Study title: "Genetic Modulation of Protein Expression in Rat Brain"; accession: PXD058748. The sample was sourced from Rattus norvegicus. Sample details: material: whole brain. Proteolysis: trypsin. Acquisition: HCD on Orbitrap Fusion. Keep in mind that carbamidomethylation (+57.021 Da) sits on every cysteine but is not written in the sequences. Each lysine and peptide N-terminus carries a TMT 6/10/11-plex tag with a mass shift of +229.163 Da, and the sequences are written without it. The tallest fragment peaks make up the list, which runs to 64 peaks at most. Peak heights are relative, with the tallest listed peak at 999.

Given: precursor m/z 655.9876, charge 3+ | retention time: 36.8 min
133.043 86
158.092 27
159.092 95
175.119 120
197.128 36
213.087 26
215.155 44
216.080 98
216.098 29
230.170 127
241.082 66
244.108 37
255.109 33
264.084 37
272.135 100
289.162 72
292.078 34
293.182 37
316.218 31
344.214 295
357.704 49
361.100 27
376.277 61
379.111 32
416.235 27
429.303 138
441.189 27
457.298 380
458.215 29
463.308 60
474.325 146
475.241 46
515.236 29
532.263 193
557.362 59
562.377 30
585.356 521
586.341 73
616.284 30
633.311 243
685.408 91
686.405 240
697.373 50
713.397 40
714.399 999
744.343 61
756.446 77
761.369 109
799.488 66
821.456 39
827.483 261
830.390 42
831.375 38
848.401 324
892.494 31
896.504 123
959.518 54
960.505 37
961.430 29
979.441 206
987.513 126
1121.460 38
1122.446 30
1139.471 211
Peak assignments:
175.119 y1+
289.162 y2+
475.241 y3+
532.263 y4+
633.311 y5+
761.369 y6+
848.401 y7+
979.441 y8+
1139.471 y9+
344.214 b1+
457.298 b2+
585.356 b3+
714.399 b4+
827.483 b5+
987.513 b6+
158.092 y1-NH3+
272.135 y2-NH3+
458.215 y3-NH3+
515.236 y4-NH3+
616.284 y5-NH3+
744.343 y6-NH3+
830.390 y7-H2O+
831.375 y7-NH3+
961.430 y8-H2O+
1121.460 y9-H2O+
1122.446 y9-NH3+
697.373 b4-NH3+
316.218 a1+
429.303 a2+
557.362 a3+
686.405 a4+
799.488 a5+
959.518 a6+
216.098 internal SQ
244.108 internal GW
264.084 internal CM-CO
292.078 internal CM
361.100 internal CMS-H2O
379.111 internal CMS
133.043 imm(C(cam))
159.092 imm(W)
230.170 tag ion
Candidate: NIQEICMSQTGWNR 0.99
Formula: C79[13C]4H133N24[15N]O26S2
Calculated mass: 1964.9400 Da
Precursor error: +0.5 ppm
Bonds covered: 13 of 13
Protein: Glucose-6-phosphate 1-dehydrogenase (G6pdx, P05370)
Position in protein: 153-166
Measured neutral mass: 1964.941 Da
Order not shown by the fragments: none